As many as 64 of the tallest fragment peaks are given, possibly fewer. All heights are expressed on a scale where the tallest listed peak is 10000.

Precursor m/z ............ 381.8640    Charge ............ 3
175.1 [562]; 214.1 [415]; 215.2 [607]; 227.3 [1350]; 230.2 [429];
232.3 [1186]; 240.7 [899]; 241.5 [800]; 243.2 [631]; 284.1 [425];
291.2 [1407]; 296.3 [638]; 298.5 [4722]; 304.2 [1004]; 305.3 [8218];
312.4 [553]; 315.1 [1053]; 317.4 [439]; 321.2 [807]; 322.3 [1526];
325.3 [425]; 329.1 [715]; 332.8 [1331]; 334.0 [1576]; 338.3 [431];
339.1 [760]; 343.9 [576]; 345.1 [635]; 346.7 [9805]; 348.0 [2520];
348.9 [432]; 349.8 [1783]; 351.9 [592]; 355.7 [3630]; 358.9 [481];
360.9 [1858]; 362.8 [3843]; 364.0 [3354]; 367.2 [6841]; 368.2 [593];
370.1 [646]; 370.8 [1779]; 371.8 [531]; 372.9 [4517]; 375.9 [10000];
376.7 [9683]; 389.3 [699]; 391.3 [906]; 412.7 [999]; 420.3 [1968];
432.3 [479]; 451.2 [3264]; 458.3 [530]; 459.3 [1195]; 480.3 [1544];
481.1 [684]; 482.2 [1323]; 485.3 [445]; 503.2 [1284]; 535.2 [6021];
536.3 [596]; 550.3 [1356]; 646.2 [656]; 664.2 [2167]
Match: [TMT6plex]-HIEDGMGR
Estimated confidence: high
Elemental formula: C44[13C]4H79N14[15N]O15S
Calculated mass: 1142.5705 Da
Mass error: -0.3 ppm
Cleavages seen: 7 of 7
From protein: Mitofusin-1 (Mfn1, Q811U4)
Organism: Mus musculus
Precursor neutral mass: 1142.570 Da
Matched peaks:
175.1 [562] y1; 214.1 [415] y2-H2O; 215.2 [607] unknown; 227.3 [1350] unknown; 230.2 [429] unknown;
232.3 [1186] y2; 240.7 [899] b2(2+); 241.5 [800] unknown; 243.2 [631] unknown; 284.1 [425] unknown;
291.2 [1407] unknown; 296.3 [638] unknown; 298.5 [4722] unknown; 304.2 [1004] unknown; 305.3 [8218] b3(2+);
312.4 [553] unknown; 315.1 [1053] unknown; 317.4 [439] unknown; 321.2 [807] unknown; 322.3 [1526] unknown;
325.3 [425] unknown; 329.1 [715] unknown; 332.8 [1331] y6(2+); 334.0 [1576] unknown; 338.3 [431] unknown;
339.1 [760] a1; 343.9 [576] unknown; 345.1 [635] unknown; 346.7 [9805] unknown; 348.0 [2520] unknown;
348.9 [432] unknown; 349.8 [1783] unknown; 351.9 [592] unknown; 355.7 [3630] unknown; 358.9 [481] unknown;
360.9 [1858] unknown; 362.8 [3843] b4(2+); 364.0 [3354] unknown; 367.2 [6841] b1; 368.2 [593] b1 isotope;
370.1 [646] unknown; 370.8 [1779] unknown; 371.8 [531] unknown; 372.9 [4517] unknown; 375.9 [10000] prec-H2O(3+);
376.7 [9683] unknown; 389.3 [699] y7(2+); 391.3 [906] b5(2+); 412.7 [999] unknown; 420.3 [1968] y4;
432.3 [479] unknown; 451.2 [3264] unknown; 458.3 [530] unknown; 459.3 [1195] unknown; 480.3 [1544] b2;
481.1 [684] b2 isotope; 482.2 [1323] unknown; 485.3 [445] b7(2+); 503.2 [1284] unknown; 535.2 [6021] y5;
536.3 [596] y5 isotope; 550.3 [1356] unknown; 646.2 [656] unknown; 664.2 [2167] y6

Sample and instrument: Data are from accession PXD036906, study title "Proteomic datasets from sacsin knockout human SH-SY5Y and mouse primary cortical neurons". Organism of origin: Mus musculus. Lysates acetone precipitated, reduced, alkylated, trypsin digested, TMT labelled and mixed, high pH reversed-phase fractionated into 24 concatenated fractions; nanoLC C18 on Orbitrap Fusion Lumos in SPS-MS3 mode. The sample was digested using trypsin. Fragmentation method: CID. Fragment m/z values are accurate only to about 0.5.